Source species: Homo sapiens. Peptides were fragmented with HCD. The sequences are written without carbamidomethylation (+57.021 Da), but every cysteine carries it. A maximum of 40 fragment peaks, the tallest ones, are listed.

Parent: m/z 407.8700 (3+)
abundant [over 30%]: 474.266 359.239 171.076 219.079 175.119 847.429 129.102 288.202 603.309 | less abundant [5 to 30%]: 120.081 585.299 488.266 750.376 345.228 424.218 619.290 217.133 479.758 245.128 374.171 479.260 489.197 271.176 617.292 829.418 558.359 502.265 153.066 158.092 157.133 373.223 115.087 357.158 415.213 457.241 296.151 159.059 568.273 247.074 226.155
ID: DMKPFEDALR
Reliability: confident
Modified residues: none | Elemental formula: C53H84N14O17S | Theoretical neutral mass: 1220.5860 Da | Precursor mass error: +1.8 ppm | Bonds covered: 8 of 9 | Species: Homo sapiens | Precursor neutral mass: 1220.588 Da | Order not fixed by the main ion series: D1-M2
What each peak is: 120.08 = imm F | 158.09 = y1-NH3 | 175.12 = y1 | 217.13 = PF-CO internal | 219.08 = a2 | 226.16 = KP internal | 245.13 = PF internal | 247.07 = b2 | 271.18 = y2-NH3 | 288.20 = y2 | 357.16 = b3-H2O | 359.24 = y3 | 373.22 = KPF internal | 374.17 = PFE internal | 415.21 = y7-H2O++ | 424.22 = y7++ | 457.24 = y4-NH3 | 474.27 = y4 | 479.26 = y8-H2O++ | 479.76 = y8-H2O++ 13C | 488.27 = y8++ | 489.20 = PFED internal | 502.27 = KPFE internal | 585.30 = y5-H2O | 603.31 = y5 | 619.29 = b5 | 750.38 = y6 | 829.42 = y7-H2O | 847.43 = y7